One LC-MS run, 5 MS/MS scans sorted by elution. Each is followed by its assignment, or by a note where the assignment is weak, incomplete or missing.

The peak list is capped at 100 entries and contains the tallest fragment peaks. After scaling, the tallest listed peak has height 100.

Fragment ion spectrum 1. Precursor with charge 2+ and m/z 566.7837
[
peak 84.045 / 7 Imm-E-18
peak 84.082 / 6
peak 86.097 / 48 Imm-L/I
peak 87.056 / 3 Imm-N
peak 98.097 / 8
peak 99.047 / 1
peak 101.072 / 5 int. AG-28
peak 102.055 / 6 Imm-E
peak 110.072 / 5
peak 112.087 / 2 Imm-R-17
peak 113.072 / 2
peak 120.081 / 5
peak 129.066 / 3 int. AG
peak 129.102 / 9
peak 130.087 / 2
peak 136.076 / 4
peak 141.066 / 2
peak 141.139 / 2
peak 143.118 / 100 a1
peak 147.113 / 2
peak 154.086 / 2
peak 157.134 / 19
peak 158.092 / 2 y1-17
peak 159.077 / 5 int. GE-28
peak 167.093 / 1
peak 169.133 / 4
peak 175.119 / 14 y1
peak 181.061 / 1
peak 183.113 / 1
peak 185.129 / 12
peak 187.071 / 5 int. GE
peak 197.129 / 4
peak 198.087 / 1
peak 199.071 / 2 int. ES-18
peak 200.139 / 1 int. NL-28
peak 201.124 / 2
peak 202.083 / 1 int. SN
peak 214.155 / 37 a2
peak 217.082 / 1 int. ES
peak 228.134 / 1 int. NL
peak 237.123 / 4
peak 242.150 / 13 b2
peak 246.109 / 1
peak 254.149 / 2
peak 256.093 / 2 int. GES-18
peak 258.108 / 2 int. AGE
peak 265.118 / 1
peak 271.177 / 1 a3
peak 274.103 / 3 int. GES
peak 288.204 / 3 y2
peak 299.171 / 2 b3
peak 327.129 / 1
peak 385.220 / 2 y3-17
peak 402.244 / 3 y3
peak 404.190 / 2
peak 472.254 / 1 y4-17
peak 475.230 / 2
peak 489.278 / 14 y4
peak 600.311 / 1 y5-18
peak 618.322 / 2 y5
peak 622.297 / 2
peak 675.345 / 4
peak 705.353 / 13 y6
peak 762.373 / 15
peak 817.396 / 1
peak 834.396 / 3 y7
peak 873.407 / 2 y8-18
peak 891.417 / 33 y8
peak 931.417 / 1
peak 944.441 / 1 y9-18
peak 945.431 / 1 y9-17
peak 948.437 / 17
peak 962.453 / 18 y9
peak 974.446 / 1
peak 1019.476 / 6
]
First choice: (+57.02)-LAGESESNLR
How sure: 65%
Alternatives: LAGE(+57.02)SESNLR - 10%; anything else - 25%
Measured neutral mass: 1131.553 Da

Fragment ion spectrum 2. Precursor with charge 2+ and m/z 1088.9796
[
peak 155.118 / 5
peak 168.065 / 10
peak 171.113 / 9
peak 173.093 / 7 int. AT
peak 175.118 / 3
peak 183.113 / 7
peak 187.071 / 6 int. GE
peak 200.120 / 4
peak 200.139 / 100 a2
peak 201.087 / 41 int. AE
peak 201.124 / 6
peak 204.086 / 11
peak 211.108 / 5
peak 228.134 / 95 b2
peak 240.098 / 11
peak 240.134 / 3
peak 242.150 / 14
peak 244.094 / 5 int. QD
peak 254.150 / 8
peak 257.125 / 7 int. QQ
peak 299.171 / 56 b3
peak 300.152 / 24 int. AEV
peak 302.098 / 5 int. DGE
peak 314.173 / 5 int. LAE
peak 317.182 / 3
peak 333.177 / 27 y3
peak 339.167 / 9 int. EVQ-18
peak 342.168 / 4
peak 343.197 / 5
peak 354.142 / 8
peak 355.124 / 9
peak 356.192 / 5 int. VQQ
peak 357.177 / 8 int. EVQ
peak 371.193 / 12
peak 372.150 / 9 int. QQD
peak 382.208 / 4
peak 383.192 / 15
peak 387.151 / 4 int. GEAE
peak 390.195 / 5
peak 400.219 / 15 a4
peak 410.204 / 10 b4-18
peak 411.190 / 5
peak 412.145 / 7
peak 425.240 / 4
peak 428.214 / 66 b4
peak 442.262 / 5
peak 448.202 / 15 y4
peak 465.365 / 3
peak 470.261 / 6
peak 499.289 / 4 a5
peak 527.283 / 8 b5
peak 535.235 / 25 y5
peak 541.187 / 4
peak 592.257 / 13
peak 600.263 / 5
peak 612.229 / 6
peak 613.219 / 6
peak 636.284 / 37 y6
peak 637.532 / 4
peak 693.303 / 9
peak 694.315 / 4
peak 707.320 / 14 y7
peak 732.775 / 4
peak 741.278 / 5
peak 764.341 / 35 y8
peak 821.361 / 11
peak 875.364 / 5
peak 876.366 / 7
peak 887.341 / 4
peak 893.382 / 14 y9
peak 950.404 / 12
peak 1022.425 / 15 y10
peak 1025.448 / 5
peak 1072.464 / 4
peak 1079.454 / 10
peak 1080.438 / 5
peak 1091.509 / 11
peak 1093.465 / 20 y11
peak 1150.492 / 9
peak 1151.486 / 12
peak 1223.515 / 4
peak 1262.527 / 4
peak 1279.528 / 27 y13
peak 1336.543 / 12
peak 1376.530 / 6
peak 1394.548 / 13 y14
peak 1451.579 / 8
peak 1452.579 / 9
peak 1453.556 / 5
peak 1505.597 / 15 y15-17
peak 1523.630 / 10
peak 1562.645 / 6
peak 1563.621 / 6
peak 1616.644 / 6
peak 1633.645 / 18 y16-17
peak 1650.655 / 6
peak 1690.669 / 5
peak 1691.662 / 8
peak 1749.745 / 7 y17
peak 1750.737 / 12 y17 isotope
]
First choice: (+57.02)-GLAEVQQDGEAEEGATSDGEK
How sure: 70%
Alternatives: anything else - 30%
Measured neutral mass: 2175.945 Da

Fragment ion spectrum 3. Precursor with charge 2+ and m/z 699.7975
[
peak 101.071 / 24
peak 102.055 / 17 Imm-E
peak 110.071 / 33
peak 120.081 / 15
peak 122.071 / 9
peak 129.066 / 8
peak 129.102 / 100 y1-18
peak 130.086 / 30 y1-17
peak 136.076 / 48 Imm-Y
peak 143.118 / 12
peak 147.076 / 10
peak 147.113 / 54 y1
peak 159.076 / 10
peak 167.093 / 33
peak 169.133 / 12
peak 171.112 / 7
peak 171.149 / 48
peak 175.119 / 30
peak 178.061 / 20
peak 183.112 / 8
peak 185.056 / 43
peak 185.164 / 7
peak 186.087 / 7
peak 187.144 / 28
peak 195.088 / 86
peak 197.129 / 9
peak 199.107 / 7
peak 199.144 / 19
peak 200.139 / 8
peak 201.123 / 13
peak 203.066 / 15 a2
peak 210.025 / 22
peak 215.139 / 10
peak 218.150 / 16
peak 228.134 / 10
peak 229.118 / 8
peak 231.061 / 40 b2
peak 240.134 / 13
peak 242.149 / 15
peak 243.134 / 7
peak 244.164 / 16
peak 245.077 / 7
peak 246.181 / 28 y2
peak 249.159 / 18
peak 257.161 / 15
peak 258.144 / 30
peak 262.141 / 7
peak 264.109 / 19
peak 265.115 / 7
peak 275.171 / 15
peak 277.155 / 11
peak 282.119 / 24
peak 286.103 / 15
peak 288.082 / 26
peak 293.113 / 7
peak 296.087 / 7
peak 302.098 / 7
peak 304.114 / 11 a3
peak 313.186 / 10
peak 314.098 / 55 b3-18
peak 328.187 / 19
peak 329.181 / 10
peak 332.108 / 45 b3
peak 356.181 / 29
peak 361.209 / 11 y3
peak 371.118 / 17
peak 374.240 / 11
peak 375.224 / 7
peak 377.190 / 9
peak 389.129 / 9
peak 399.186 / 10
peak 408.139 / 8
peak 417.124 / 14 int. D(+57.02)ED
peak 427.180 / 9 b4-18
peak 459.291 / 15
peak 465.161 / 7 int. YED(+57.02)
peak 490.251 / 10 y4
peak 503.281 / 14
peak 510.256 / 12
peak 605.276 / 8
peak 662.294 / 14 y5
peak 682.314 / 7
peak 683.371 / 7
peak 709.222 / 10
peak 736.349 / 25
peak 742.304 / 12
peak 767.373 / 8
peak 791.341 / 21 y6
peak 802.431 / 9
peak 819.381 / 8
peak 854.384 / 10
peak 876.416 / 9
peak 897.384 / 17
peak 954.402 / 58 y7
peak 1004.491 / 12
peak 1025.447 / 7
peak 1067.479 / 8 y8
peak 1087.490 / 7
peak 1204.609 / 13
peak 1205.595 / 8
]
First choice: DDTIYED(+57.02)EDVK
How sure: 45%
Alternatives: DDTIYE(+57.02)DEDVK - 30%; anything else - 25%
Measured neutral mass: 1397.580 Da

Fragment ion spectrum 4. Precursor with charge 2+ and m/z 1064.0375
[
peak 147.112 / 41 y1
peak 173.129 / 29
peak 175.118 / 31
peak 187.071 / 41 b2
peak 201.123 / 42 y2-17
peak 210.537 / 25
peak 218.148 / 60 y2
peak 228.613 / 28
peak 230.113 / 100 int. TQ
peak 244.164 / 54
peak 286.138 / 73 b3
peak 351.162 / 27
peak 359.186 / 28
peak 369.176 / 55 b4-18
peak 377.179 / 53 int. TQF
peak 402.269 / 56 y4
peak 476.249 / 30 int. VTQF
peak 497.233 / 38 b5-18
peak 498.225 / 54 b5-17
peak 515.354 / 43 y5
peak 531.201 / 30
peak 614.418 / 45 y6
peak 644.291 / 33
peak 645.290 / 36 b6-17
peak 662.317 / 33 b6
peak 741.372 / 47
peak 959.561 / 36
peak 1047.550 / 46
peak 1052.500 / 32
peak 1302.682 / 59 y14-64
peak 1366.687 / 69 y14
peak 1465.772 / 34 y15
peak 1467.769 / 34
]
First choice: N(+0.98)AVTQFVSSM(+15.99)SASADVLALAK
How sure: 90%
PTMs: deamidation on N1 and oxidation on M10
Chemical formula: C91H151N23O33S
Precursor error: +1.8 ppm
Measured neutral mass: 2126.060 Da

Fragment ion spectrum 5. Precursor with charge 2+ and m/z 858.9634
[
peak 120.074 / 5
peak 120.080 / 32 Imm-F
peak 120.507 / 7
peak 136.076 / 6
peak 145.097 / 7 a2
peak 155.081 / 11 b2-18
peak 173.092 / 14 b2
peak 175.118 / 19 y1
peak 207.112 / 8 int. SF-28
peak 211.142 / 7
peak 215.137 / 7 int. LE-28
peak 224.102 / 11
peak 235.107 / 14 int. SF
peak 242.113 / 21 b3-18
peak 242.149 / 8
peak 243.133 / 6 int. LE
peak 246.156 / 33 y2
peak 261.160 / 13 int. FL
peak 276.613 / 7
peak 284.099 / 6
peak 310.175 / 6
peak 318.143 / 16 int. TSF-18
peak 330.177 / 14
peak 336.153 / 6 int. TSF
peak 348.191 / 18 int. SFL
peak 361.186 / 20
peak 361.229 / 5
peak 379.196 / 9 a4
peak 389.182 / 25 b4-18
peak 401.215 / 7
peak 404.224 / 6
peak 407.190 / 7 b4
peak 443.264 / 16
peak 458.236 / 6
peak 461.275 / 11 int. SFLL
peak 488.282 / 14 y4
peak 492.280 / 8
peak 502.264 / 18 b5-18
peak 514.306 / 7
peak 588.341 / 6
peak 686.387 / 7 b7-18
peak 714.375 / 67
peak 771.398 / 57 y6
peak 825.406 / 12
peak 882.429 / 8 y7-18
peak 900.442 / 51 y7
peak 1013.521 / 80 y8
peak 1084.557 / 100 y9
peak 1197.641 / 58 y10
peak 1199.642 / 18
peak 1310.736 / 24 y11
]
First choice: ATSFLLALEPE(+57.02)LEAR
How sure: 60%
Alternatives: ATSFLLALE(+57.02)PELEAR - 10%; anything else - 30%
Measured neutral mass: 1715.912 Da

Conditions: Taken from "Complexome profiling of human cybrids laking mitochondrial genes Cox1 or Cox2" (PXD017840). The sample derives from Homo sapiens. Sample details: run type: fraction series; strain: 143B osteosarcoma-derived cybrid; genotype: lacking mitochondrial MT-CO2 (Cox2); extract: blue-native gel slice, in-gel tryptic digest; fraction: 31. Proteins were subjected to digestion with trypsin. Instrument = Q Exactive; fragmentation = HCD.